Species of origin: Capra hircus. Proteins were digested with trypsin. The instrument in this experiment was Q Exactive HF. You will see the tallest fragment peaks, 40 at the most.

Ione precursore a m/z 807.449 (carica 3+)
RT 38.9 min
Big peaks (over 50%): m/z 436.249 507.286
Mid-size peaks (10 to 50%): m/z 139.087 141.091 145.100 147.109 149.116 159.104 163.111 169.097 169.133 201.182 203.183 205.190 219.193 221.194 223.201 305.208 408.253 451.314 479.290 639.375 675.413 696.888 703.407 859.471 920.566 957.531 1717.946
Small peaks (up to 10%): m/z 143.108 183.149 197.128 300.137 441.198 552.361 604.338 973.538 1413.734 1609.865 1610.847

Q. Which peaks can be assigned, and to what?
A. y1 +K(+304.21) 451.314; y2 +T 552.361; y6 920.566; y9²⁺ +SNR 639.375; y10²⁺ +D 696.888; y13 +PLD 1717.946; y13²⁺ 859.471; y15²⁺ +PV 957.531; b1 +(+304.21)-M 436.249; b2 +A 507.286; b3 +P 604.338; b4 +V 703.407; a1 408.253; a2 479.290; a4 675.413; internal AP 169.097; internal PV-CO 169.133; internal PV 197.128; internal PLDD 441.198

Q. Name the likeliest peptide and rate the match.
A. (+304.21)-MAPVPLDDSNRPASLTK(+304.21) (confidence 99%)

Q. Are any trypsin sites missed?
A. None.

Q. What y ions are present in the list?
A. y1, y2, y6, y9, y10, y13 and y15.

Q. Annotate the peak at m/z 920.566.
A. The signal at m/z 920.566 corresponds to y6, namely the last 6 residues (PASLTK), charge 1+.

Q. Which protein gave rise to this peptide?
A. BCL2 associated transcription factor 1 (BCLAF1, A0A452DLV9), residues 559 to 575; the same sequence is also encoded elsewhere (other genes: 3).